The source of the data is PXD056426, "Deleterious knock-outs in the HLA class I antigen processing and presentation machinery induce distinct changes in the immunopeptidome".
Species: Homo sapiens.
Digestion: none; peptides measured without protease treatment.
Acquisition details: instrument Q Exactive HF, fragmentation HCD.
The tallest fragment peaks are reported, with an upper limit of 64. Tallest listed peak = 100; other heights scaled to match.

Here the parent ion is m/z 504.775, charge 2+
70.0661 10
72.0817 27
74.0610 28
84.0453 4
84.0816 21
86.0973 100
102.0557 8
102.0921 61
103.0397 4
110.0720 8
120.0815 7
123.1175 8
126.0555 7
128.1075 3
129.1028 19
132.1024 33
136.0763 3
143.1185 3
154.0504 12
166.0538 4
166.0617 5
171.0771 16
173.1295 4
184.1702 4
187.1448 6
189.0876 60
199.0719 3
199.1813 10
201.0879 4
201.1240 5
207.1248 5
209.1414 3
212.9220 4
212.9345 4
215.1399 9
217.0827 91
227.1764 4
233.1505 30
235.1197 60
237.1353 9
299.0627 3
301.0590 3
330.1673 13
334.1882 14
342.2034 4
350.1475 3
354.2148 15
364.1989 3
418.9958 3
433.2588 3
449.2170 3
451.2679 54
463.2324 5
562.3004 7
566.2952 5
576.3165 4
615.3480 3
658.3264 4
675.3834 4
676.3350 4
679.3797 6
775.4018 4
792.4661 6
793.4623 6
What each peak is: {"354.21": "y3 +HVV", "451.27": "y4 +P", "566.30": "y5 +D", "679.38": "y6 +L", "792.47": "y7 +I", "217.08": "b2 +SE", "330.17": "b3 +I", "433.26": "y4-H2O", "199.07": "b2-H2O", "189.09": "a2", "199.18": "int(IL-CO)", "207.12": "int(PH-CO)", "209.14": "int(HV-CO)", "227.18": "int(IL)", "235.12": "int(PH)", "237.14": "int(HV)", "334.19": "int(PHV)", "342.20": "int(ILD)", "350.15": "int(DPH)", "449.22": "int(DPHV)", "463.23": "int(LDPH)", "70.07": "imm(P)", "72.08": "imm(V)", "84.05": "imm(E-H2O)", "86.10": "imm(L/I)", "102.06": "imm(E)", "110.07": "imm(H)"}
Proposed sequence: SEILDPHVV, secure
Modifications: none | Theoretical neutral mass: 1007.5288 Da | Explained intensity: 60% | Cleavages seen: 5 of 8 | Protein: Nuclear pore complex protein Nup88 (NUP88, Q99567) | Protein's organism: Homo sapiens | Residues the ladder does not order: S1-E2, H7-V9